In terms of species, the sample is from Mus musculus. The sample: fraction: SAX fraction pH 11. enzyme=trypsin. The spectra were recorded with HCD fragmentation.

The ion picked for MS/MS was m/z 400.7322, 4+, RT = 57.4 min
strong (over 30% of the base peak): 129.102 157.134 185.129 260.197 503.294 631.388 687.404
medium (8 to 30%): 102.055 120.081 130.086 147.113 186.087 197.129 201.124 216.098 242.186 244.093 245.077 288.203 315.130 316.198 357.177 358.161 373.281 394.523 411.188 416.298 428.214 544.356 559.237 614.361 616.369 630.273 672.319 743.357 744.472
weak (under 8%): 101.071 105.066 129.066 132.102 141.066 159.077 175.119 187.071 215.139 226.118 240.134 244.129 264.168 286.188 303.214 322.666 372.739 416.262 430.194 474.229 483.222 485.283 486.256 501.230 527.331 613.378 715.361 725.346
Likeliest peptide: LAGEKDELLSQIRK (0.99)
Mods: none
Molecular formula: C69H122N20O23
Calculated mass: 1598.8992 Da
Error: +0.3 ppm
Cleavages seen: 8 of 13
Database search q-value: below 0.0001
From protein: Leucine-rich repeat flightless-interacting protein 2 (Lrrfip2, Q91WK0)
Residues: 267-280
Observed mass: 1598.900 Da
Residues the ladder does not order: L1-A2, G3-E7
Matched peaks: y1-H2O (129.102), y5 (631.388), a2 (157.134), b2 (185.129), y6 (744.472), b7 (743.357), y3 (416.298), y4 (544.356), y1 (147.113), y1-NH3 (130.086), y5++ (316.198), y5-NH3 (614.361), imm. E (102.055), internal-DEL (358.161), imm. Q (101.071), y2 (303.214), internal-GEKD (430.194), internal-KDEL (486.256), internal-SQIR (485.283), y5-H2O (613.378), y4-NH3 (527.331), y2-NH3 (286.188), y4-NH3++ (264.168), a7 (715.361), y6++ (372.739), b7-H2O (725.346)